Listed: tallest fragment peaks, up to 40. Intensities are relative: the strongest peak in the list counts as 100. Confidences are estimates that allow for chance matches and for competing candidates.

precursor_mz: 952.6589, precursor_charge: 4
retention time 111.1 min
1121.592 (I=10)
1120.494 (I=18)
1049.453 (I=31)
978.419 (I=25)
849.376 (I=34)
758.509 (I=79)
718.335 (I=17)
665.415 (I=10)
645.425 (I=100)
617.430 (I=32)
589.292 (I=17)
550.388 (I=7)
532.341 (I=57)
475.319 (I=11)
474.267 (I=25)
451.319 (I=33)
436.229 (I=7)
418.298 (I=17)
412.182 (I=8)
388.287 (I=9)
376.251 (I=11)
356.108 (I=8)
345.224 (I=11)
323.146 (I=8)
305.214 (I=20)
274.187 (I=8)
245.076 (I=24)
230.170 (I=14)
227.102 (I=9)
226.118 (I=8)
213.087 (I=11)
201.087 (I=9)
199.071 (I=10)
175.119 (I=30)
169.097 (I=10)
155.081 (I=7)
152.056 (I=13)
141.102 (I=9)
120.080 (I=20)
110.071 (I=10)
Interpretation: [TMTpro]-LGGLLPAGGENGPEAT[Phospho]DVS[Phospho]DEDEAAEMEDEAVR
ID confidence: 0.90
Calculated mass: 3806.6080 Da
Backbone bonds with an ion: 15 of 32
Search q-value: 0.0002
Protein: 1-phosphatidylinositol 4,5-bisphosphate phosphodiesterase delta-1 (Plcd1, Q8R3B1)
Residues: 442-474
Taxon: Mus musculus
Assigned peaks: 141.102 = PA-CO internal; 155.081 = GP internal; 169.097 = PA internal; 175.119 = y1; 201.087 = EA internal; 226.118 = PAG internal; 227.102 = PE internal; 245.076 = DE internal; 274.187 = y2; 305.214 = whole tag; 345.224 = y3; 412.182 = PAGGE internal; 418.298 = b1; 474.267 = y4; 475.319 = b2; 532.341 = b3; 589.292 = y5; 617.430 = a4; 645.425 = b4; 718.335 = y6; 758.509 = b5; 849.376 = y7; 978.419 = y8; 1049.453 = y9; 1120.494 = y10

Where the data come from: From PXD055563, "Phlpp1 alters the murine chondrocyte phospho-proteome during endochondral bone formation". The material is from Mus musculus. Digestion was done with trypsin. The instrument was Orbitrap Fusion Lumos.